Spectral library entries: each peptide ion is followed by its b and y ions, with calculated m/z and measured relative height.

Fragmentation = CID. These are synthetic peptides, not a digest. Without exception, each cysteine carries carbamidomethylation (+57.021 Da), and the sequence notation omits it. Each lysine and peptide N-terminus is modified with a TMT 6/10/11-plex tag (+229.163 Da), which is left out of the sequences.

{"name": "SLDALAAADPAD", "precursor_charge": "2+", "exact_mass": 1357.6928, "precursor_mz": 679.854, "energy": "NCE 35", "MZ": [205.0819, 302.1347, 417.1616, 430.2863, 488.1987, 545.3132, 559.2358, 616.3503, 630.2729, 729.4344, 743.3570, 800.4716, 814.3941, 871.5087, 942.5458, 1042.5051, 1057.5728], "ab": [0.01, 0.51, 0.47, 0.03, 0.15, 0.03, 0.28, 0.09, 0.28, 0.19, 0.03, 0.41, 0.02, 0.29, 0.87, 0.01, 1.00], "annotation": ["y2+", "y3+", "y4+", "b2+", "y5+", "b3+", "y6+", "b4+", "y7+", "b5+", "y8+", "b6+", "y9+", "b7+", "b8+", "y11+", "b9+"]}

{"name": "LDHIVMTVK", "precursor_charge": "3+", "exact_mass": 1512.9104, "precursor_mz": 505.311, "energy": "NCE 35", "MZ": [298.1737, 354.7157, 376.2757, 404.2499, 458.2812, 460.2960, 469.7702, 475.3441, 520.2940, 569.8282, 576.3918, 595.3401, 707.4323, 708.4242, 806.5007, 807.4926], "ab": [0.12, 0.81, 0.54, 1.00, 0.05, 0.01, 0.38, 0.30, 0.11, 0.02, 0.47, 0.46, 0.51, 0.35, 0.20, 0.14], "annotation": ["b3++", "b4++", "y1+", "b5++", "b2+", "y6++", "b6++", "y2+", "b7++", "b8++", "y3+", "b3+", "y4+", "b4+", "y5+", "b5+"]}

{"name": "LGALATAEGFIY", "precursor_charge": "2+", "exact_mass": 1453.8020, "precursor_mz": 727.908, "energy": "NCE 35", "MZ": [295.1652, 584.3969, 628.2977, 655.4340, 699.3348, 756.4817, 800.3825, 827.5188, 871.4196, 956.5614, 1013.5829, 1112.5623, 1160.6512], "ab": [0.29, 0.12, 0.41, 0.24, 0.29, 0.18, 0.12, 0.18, 0.06, 0.24, 0.53, 0.06, 1.00], "annotation": ["y2+", "b4+", "y5+", "b5+", "y6+", "b6+", "y7+", "b7+", "y8+", "b8+", "b9+", "y11+", "b10+"]}

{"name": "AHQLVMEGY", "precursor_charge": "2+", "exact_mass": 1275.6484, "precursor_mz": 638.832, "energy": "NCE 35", "MZ": [239.1026, 301.2073, 340.2081, 368.1452, 389.7423, 438.2662, 455.2625, 499.1857, 519.7838, 548.2946, 566.3248, 598.2542, 679.4089, 711.3382, 778.4773, 839.3968, 909.5178, 1038.5604], "ab": [0.02, 0.01, 0.17, 0.04, 0.45, 0.06, 0.26, 0.18, 1.00, 0.65, 0.07, 0.04, 0.15, 0.02, 0.48, 0.02, 0.20, 0.02], "annotation": ["y2+", "b1+", "b4++", "y3+", "b5++", "b2+", "b6++", "y4+", "b7++", "b8++", "b3+", "y5+", "b4+", "y6+", "b5+", "y7+", "b6+", "b7+"]}

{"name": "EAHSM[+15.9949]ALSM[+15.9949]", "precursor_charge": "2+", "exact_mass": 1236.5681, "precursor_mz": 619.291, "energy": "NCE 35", "MZ": [253.0853, 327.6741, 359.2128, 366.1693, 401.1918, 404.6700, 430.2499, 436.7103, 437.2065, 493.2523, 536.7684, 567.3088, 584.2418, 654.3409, 671.2739, 801.3763, 808.3328, 872.4134, 879.3699, 985.4974, 1072.5294], "ab": [0.21, 0.03, 0.04, 0.06, 0.26, 0.12, 0.04, 0.03, 1.00, 0.76, 0.68, 0.22, 0.03, 0.09, 0.07, 0.12, 0.06, 0.16, 0.02, 0.43, 0.05], "annotation": ["y2+", "b4++", "b1+", "y3+", "b5++", "y7++", "b2+", "b6++", "y4+", "b7++", "b8++", "b3+", "y5+", "b4+", "y6+", "b5+", "y7+", "b6+", "y8+", "b7+", "b8+"]}